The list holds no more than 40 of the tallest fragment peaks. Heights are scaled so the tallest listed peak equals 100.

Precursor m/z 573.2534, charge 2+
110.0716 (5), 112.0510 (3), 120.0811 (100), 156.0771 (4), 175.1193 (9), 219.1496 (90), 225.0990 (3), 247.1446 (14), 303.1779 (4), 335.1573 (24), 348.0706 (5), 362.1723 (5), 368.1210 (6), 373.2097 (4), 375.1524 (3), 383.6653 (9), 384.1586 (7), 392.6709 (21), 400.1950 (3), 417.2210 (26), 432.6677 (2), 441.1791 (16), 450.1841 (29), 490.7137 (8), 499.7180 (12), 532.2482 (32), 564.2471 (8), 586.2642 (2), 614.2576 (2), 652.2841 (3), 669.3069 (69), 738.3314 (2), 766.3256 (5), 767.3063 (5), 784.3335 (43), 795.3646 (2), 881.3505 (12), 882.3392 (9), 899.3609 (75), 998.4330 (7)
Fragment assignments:
mz,ion
120.08,imm. F
219.15,a2
899.36,y7
669.31,y5
784.33,y6
532.25,y4
450.18,y7^2+
417.22,y3
335.16,y5^2+
392.67,y6^2+
441.18,y7-H2O^2+
247.14,b2
881.35,y7-H2O
499.72,y8^2+
383.67,y6-H2O^2+
175.12,y1
882.34,y7-NH3
564.25,parent-H2O^2+
490.71,y8-H2O^2+
998.43,y8
384.16,y6-NH3^2+
368.12,int. DN(deam)H
362.17,b3
110.07,imm. H
767.31,y6-NH3
766.33,y6-H2O
303.18,y2
652.28,y5-NH3
400.20,y3-NH3
614.26,b5
586.26,a5
Ranked matches:
1) FVDN(deam)HDNQR (confidence 99%)
Modifications: deamidation on N4
Calculated monoisotopic mass: 1144.4897 Da
Precursor mass error: +2.2 ppm
Explained intensity: 96%

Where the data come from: The sample was obtained from Homo sapiens. Recorded for this sample: material: stimulated saliva; extract: LysC and trypsin digest; method: nano-LC C18 reversed phase, Q Exactive HF, top12 DDA HCD. The technique used to fragment the peptides was HCD.